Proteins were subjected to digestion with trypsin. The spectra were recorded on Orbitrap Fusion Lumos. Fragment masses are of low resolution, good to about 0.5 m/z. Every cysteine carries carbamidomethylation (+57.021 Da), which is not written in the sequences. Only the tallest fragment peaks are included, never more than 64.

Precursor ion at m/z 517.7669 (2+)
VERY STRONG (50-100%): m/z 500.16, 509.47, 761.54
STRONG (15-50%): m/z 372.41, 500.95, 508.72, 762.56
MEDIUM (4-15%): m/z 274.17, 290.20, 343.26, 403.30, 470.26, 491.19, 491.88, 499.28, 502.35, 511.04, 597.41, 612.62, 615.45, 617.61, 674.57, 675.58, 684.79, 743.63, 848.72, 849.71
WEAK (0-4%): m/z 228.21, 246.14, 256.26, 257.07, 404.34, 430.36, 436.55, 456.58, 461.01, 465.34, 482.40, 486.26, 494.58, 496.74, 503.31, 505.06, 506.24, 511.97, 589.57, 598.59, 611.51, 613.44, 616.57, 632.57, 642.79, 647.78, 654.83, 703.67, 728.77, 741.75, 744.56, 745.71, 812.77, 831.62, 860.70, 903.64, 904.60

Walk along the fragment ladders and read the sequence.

The precursor ion (m/z 517.7669, charge 2+) has a neutral mass of 1033.519 Da.

y series from the C-terminal end, starting value H2O + H+ (19.018):
y2 290.20: +271.18 = possibly D + R (order not shown)
y3 403.30: +113.10 = L/I
y5 617.61: +214.31 = possibly D + V, or L/I + T (order not shown)
y6 674.57: +56.96 = G
y7 761.54: +86.97 = S
y8 848.72: +87.18 = S
What remains between the final y ion and the whole peptide (MH+)? 185.81 = W

The b-ion series, read from the N-terminus, with a start of 1.007 (one proton):
b2 274.17: +273.16 = possibly C(+57.02) + L/I, or S + W (order not shown)
b(n) 632.57: +358.40 = a gap of unknown composition
b(n) 860.70: +228.13 = possibly D + L/I, or E + V, or M + P, or N + N (order not shown)
Mass difference, last b ion to MH+ minus H2O: 155.82 = R

Across the two ladders, b 860.70 to the complement of y 290.20: 115.37 = D

Together the steps give WSSG{214.31}LDR, with each open stretch written as its mass. Read L as L or I.

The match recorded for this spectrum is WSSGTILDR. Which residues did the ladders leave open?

TI accounts for the 214.31 gap (calc. 214.132).
The peptide's calculated mass is 1033.519 Da.

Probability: 99%
What each peak is:
m/z 246.14: a2
m/z 256.26: b2-H2O
m/z 274.17: b2
m/z 290.20: y2
m/z 343.26: b3-H2O
m/z 372.41: y7-H2O++
m/z 403.30: y3
m/z 404.34: y3 13C
m/z 508.72: precursor-H2O++
m/z 617.61: y5
m/z 632.57: b6
m/z 674.57: y6
m/z 675.58: y6 13C
m/z 743.63: y7-H2O
m/z 761.54: y7
m/z 762.56: y7 13C
m/z 848.72: y8
m/z 849.71: y8 13C
m/z 860.70: b8